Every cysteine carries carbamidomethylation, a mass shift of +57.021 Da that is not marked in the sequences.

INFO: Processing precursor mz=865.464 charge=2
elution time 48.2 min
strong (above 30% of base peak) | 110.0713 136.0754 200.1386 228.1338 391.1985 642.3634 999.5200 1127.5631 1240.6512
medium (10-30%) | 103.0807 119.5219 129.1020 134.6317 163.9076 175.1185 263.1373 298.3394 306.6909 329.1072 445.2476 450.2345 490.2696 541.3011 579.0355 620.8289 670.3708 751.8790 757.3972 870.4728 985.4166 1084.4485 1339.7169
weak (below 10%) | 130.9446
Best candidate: NIYVLQELDNPGAKR, very strong
Modified residues: none; Monoisotopic mass: 1728.9159 Da; Share of listed intensity explained: 74%; Backbone bonds with an ion: 9 of 14; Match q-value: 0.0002; Protein: X-ray repair cross-complementing protein 6 (XRCC6, P12956); Taxon: Homo sapiens; Order taken from the database: N1-I2, N10-K14
Ions assigned: 136.08 imm(Y); 175.12 y1+; 200.14 a2+; 228.13 b2+; 263.14 int(YV); 391.20 b3+; 490.27 b4+; 620.83 y11++; 642.36 y6+; 670.37 y12++; 757.40 y7+; 870.47 y8+; 999.52 y9+; 1127.56 y10+; 1240.65 y11+; 1339.72 y12+

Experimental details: The biological material was derived from Homo sapiens. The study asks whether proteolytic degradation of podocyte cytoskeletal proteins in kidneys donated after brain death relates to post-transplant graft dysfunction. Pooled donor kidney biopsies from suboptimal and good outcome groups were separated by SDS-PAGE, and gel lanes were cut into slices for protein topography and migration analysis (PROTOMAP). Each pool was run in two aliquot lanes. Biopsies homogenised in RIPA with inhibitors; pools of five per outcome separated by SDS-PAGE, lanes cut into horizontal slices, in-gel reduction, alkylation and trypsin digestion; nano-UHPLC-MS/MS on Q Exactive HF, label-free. Enzyme used for proteolysis: trypsin. Tandem mass spectra were obtained on Q Exactive HF.